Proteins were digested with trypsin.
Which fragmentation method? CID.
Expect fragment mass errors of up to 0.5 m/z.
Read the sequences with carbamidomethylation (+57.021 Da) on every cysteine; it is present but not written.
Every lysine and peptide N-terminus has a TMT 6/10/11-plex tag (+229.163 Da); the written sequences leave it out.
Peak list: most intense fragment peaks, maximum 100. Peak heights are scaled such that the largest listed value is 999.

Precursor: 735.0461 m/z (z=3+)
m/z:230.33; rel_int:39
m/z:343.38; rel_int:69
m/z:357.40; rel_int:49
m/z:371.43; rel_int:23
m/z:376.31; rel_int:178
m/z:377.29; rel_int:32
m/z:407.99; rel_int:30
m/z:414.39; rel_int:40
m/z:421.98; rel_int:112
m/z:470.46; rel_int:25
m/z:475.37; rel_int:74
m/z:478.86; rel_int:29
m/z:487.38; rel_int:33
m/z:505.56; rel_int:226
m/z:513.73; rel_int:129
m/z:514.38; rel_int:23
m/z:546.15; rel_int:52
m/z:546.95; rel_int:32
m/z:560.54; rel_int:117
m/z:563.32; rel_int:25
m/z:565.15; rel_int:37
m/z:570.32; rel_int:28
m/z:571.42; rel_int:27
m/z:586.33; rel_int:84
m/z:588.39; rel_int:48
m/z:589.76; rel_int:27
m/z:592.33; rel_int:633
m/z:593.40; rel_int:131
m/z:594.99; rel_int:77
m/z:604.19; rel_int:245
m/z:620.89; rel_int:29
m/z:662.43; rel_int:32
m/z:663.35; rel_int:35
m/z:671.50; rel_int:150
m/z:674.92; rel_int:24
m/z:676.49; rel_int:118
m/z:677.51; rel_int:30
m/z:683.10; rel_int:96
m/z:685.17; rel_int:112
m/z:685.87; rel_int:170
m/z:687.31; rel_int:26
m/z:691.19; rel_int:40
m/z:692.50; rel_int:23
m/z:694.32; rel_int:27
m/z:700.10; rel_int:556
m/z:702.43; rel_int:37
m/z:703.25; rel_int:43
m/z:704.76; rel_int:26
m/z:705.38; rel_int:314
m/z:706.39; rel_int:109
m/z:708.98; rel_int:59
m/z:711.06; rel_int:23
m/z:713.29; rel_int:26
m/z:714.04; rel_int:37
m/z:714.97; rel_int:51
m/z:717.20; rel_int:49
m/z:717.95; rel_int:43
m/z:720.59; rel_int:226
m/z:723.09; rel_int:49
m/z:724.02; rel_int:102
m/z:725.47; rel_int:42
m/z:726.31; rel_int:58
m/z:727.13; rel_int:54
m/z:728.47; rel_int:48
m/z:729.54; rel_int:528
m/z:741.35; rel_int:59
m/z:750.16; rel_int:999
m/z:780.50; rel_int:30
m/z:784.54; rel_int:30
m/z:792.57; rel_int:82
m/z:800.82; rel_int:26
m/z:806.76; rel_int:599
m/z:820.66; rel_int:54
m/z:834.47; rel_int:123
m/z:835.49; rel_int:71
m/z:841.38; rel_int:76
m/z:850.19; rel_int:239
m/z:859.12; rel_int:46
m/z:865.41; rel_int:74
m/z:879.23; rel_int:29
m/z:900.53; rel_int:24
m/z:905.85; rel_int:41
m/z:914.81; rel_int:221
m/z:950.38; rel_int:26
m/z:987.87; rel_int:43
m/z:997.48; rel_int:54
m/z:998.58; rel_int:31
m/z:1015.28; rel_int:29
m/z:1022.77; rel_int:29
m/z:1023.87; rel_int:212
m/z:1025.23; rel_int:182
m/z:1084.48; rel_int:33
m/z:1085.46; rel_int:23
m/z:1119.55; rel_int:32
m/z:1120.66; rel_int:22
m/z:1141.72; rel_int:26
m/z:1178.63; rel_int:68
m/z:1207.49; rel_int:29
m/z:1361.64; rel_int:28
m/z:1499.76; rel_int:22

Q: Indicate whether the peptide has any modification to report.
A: No, nothing to report.

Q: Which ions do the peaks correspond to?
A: y1 at 376.31 | y1 isotope at 377.29 | b5 2+ at 421.98 | b7 2+ at 478.86 | b8 2+ at 560.54 | y3 at 592.33 | y3 isotope at 593.40 | b9 2+ at 604.19 | b10-H2O 2+ at 676.49 | b10 2+ at 685.17 | y4 at 705.38 | y4 isotope at 706.39 | b11 2+ at 750.16 | b12 2+ at 806.76 | y5 at 834.47 | y5 isotope at 835.49 | b13 2+ or y13-H2O 2+ at 850.19 | b14 2+ at 914.81 | y6 at 997.48 | y6 isotope at 998.58 | y7 at 1084.48 | y7 isotope at 1085.46 | b8 at 1119.55 | b8 isotope at 1120.66 | y10 at 1361.64

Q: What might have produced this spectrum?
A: RTPEEGGYSYEISEK
Confidence: 99%
Alternatives: none

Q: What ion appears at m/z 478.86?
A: Peak m/z 478.86 -> b7 2+: the first 7 residues (RTPEEGG), charge 2+.

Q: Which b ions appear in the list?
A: b5, b7, b8, b9, b10, b11, b12 and b14.

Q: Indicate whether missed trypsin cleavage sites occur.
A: Missed cleavage count: 1; located after R1.